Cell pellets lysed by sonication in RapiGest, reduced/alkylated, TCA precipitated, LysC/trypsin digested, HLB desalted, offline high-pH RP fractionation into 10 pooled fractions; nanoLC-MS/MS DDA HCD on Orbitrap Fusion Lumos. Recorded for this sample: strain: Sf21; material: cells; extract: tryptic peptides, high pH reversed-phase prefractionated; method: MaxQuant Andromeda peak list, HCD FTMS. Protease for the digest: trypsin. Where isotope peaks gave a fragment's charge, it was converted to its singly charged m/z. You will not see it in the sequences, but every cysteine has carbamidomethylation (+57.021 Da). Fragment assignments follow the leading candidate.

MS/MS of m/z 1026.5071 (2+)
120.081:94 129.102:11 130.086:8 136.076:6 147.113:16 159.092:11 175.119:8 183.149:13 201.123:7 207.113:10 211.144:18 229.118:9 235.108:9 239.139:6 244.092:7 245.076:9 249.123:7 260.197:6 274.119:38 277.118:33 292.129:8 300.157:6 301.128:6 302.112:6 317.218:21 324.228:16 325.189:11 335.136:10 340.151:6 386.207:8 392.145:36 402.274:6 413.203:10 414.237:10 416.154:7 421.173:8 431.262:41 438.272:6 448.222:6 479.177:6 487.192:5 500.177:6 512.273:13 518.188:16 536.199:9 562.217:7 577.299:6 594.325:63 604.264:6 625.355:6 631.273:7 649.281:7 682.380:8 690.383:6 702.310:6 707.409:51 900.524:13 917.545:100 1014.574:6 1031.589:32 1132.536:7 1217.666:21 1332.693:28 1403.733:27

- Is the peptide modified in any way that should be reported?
  The answer is no.

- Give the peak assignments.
  147.113 -> y1+ +K, 260.197 -> y2+ +L, 317.218 -> y3+ +G, 431.262 -> y4+ +N, 594.325 -> y5+ +Y, 707.409 -> y6+ +L, 917.545 -> y8+ +PI, 1031.589 -> y9+ +N, 1217.666 -> y10+ +W, 1332.693 -> y11+ +D, 1403.733 -> y12+ +A, 292.129 -> b3+ +GSF, 421.173 -> b4+ +E, 536.199 -> b5+ +D, 649.281 -> b6+ +L, 129.102 -> y1-H2O+, 130.086 -> y1-NH3+, 414.237 -> y4-NH3+, 577.299 -> y5-NH3+, 690.383 -> y6-NH3+, 900.524 -> y8-NH3+, 274.119 -> b3-H2O+, 518.188 -> b5-H2O+, 631.273 -> b6-H2O+, 702.310 -> b7-H2O+, 183.149 -> internal PI-CO, 201.123 -> internal DL-CO, 207.113 -> internal SF-CO, 211.144 -> internal PI, 229.118 -> internal DL, 235.108 -> internal SF, 245.076 -> internal ED, 249.123 -> internal FE-CO, 277.118 -> internal FE, 300.157 -> internal DLA, 301.128 -> internal WN, 302.112 -> internal DW, 324.228 -> internal PIL, 325.189 -> internal NPI, 335.136 -> internal YNG, 392.145 -> internal FED, 416.154 -> internal DWN, 438.272 -> internal NPIL, 448.222 -> internal LYNG, 479.177 -> internal SFED, 487.192 -> internal ADWN, 120.081 -> imm. F, 136.076 -> imm. Y, 159.092 -> imm. W

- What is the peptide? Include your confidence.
  GSFEDLADWNPILYNGLK (confidence 99%)

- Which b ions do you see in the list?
  b3, b4, b5 and b6.

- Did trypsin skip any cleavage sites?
  No missed cleavages.

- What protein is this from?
  Ubiquitin-protein ligase E3A (LOC118263371, A0A2H1VIH1, Spodoptera frugiperda), residues 681 to 698.

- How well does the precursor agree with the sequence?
  Since the calculated m/z is 1026.5073, the error works out to -0.2 ppm.